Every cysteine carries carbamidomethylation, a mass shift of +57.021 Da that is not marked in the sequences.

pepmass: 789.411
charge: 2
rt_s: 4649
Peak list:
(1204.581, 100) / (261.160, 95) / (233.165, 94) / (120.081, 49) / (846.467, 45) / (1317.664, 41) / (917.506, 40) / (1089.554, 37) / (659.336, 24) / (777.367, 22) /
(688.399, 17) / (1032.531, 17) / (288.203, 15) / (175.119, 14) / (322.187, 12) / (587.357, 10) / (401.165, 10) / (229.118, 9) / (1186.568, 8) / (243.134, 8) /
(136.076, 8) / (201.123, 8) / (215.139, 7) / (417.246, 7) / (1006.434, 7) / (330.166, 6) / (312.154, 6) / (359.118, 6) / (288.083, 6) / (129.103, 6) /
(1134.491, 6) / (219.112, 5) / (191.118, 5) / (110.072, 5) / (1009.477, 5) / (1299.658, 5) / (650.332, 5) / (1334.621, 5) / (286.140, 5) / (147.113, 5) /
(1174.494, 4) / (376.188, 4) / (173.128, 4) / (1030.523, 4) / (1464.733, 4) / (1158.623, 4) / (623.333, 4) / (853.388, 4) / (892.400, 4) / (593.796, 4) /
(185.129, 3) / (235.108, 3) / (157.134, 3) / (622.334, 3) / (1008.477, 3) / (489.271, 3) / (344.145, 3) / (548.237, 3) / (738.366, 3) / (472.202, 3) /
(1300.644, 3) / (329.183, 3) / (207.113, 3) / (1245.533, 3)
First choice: IFIDGDAGTTGLEIR
Confidence: high
PTMs: none
Calculated monoisotopic mass: 1576.8097 Da
Share of listed intensity explained: 80%
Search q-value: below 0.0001
Neutral mass: 1576.807 Da
Residues the ladder does not order: G8-T9, G11-L12
Explained peaks: 1204.581 = y12; 261.160 = b2; 233.165 = a2; 120.081 = immonium F; 846.467 = y8; 1317.664 = y13; 917.506 = y9; 1089.554 = y11; 659.336 = y13 2+; 688.399 = y6; 1032.531 = y10; 288.203 = y2; 175.119 = y1; 587.357 = y5; 401.165 = int. IDGD; 229.118 = int. ID; 1186.568 = y12-H2O; 243.134 = int. LE; 201.123 = int. ID-CO; 215.139 = int. LE-CO; 417.246 = y3; 359.118 = int. DGDA; 288.083 = int. DGD; 1299.658 = y13-H2O; 650.332 = y13-H2O 2+; 286.140 = int. IDG; 376.188 = int. FID; 1464.733 = y14; 489.271 = b4; 1300.644 = y13-NH3

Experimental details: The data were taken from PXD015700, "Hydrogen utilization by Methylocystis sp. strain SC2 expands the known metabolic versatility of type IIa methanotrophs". The material is from Methylocystis hydrogenophila. Recorded for this sample: strain: SC2; material: cells. For digestion, trypsin was used. MS instrument: Q Exactive.